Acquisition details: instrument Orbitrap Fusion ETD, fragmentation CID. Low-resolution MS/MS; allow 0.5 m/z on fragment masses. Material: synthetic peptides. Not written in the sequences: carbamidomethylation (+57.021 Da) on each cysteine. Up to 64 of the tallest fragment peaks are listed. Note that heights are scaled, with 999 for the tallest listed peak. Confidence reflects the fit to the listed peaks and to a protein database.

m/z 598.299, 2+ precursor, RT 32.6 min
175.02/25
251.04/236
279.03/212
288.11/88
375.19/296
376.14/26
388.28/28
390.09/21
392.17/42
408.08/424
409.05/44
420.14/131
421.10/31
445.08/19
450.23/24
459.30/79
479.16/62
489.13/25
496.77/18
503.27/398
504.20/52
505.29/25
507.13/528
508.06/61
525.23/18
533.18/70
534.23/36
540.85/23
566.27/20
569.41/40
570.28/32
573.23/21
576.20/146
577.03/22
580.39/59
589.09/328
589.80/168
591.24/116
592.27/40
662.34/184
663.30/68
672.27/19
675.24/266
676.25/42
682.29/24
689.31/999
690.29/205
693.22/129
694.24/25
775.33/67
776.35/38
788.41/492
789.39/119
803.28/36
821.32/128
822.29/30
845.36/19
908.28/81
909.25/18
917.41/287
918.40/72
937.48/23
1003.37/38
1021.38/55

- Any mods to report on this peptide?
  No, none.

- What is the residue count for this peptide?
  10 residues in total.

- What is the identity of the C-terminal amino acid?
  Arginine, R.

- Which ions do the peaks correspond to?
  {"y1": 175.02, "y2": 288.11, "y3": 375.19, "y4": 503.27, "y6": 689.31, "y7": 788.41, "y8": 917.41, "y8²⁺": 459.30, "y9²⁺": 540.85, "b2": 279.03, "b3": 408.08, "b4": 507.13, "b6": 693.22, "b7": 821.32, "b8": 908.28, "b9": 1021.38, "y6-NH3": 672.27, "b3-H2O": 390.09, "b4-H2O": 489.13, "b5-H2O": 576.20, "b6-H2O": 675.24, "b7-H2O": 803.28, "b9-H2O": 1003.37, "a2": 251.04, "a4": 479.16, "p-H2O²⁺": 589.09, "y3+i": 376.14, "b3+i": 409.05, "y4+i": 504.20, "b4+i": 508.06, "b5-H2O+i": 577.03, "b6-H2O+i": 676.25, "y6+i": 690.29, "b6+i": 694.24, "y7+i": 789.39, "b7+i": 822.29, "b8+i": 909.25, "y8+i": 918.40}

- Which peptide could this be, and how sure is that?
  {"DYEVSVQSLR": "high"}

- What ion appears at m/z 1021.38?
  Peak at m/z 1021.38, assigned b9: the first 9 residues (DYEVSVQSL), charge 1+.

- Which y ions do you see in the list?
  y1, y2, y3, y4, y6, y7, y8 and y9.

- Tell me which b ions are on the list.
  b2, b3, b4, b6, b7, b8 and b9.

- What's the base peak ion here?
  Ion: y6. m/z: 689.31. Corresponds to the last 6 residues (SVQSLR), charge 1+.